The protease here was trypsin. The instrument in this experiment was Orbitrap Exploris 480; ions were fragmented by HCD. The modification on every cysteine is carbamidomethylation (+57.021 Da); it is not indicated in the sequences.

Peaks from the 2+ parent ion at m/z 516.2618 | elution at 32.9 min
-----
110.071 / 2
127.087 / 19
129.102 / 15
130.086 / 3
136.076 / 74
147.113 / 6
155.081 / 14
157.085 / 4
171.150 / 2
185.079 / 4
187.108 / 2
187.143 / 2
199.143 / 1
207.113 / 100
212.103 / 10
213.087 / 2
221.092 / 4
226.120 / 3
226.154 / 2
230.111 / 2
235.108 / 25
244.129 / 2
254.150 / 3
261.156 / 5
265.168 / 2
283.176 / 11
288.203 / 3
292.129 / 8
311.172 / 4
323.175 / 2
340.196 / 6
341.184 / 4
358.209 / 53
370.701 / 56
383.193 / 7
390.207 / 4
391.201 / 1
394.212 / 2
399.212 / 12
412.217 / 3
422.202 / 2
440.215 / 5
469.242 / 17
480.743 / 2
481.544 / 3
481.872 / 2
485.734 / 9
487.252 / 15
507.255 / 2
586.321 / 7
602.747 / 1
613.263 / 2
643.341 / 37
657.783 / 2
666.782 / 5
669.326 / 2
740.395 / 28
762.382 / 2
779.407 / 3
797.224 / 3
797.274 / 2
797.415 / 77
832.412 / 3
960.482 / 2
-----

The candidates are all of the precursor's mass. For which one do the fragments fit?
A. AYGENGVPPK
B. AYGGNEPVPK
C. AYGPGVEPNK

(C)
b and y ions matched: 9 for A, 9 for B and 14 for C.

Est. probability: 99%
Annotation:
ion	m/z
a2	207.113
y8	797.415
imm Y	136.076
y7^2	370.701
y3	358.209
y6	643.341
y7	740.395
b2	235.108
internal-GP-28	127.087
y4-18	469.242
y1-18	129.102
y4	487.252
internal-GP	155.081
y8^2	399.212
internal-PN	212.103
b3	292.129
y5	586.321
internal-PGVE	383.193
y1	147.113
y3-18	340.196
y2	261.156
internal-VEPN	440.215
y3-17	341.184
y8-18^2	390.207
internal-YG	221.092
internal-GPGV	311.172
y1-17	130.086
y8-18	779.407
internal-PGV	254.150
y9	960.482
y9^2	480.743
parent-18^2	507.255
y2-17	244.129